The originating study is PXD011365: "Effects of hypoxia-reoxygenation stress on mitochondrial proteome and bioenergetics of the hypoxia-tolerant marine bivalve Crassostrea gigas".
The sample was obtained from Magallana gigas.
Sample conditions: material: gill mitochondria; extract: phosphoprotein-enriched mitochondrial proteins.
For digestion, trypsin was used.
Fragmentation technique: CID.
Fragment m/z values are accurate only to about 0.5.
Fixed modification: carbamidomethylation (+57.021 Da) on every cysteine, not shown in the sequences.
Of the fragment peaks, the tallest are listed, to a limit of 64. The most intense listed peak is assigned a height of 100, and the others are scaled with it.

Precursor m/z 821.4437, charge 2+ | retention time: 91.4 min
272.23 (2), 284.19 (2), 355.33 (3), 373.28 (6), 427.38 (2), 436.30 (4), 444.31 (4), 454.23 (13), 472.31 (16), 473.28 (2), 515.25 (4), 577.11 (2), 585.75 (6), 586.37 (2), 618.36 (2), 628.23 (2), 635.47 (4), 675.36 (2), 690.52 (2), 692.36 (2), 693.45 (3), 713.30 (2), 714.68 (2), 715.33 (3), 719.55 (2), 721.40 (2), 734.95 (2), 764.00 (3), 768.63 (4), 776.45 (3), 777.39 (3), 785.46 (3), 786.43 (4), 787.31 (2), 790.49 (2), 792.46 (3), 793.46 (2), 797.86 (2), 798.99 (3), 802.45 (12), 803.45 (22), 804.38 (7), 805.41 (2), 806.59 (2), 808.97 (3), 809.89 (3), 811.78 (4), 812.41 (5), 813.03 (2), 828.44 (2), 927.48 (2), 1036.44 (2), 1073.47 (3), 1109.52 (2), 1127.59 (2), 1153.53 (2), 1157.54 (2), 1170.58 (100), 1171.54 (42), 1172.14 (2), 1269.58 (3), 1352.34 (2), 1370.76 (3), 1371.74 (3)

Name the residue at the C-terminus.
That is arginine (R).

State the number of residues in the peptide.
Residue count: 17.

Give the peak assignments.
272.23: y2
284.19: b3-H2O
355.33: b4-H2O
373.28: b4
444.31: a5
454.23: b5-H2O
472.31: b5
473.28: b5 isotope
515.25: y5
585.75: y12 2+
628.23: y6
635.47: y13 2+
713.30: b8
715.33: y7
786.43: a9
812.41: precursor-H2O 2+
927.48: b10
1073.47: y11
1127.59: b12
1170.58: y12
1171.54: y12 isotope
1269.58: y13
1370.76: b15
1371.74: b15 isotope

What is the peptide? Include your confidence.
TSLAVPGSTLSLGGEPR
Estimated probability: 0.99
Runners-up: -

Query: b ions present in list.
b4, b5, b8, b10, b12 and b15.

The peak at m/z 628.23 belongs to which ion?
You are looking at y6 at m/z 628.23, which corresponds to the last 6 residues (LGGEPR), charge 1+.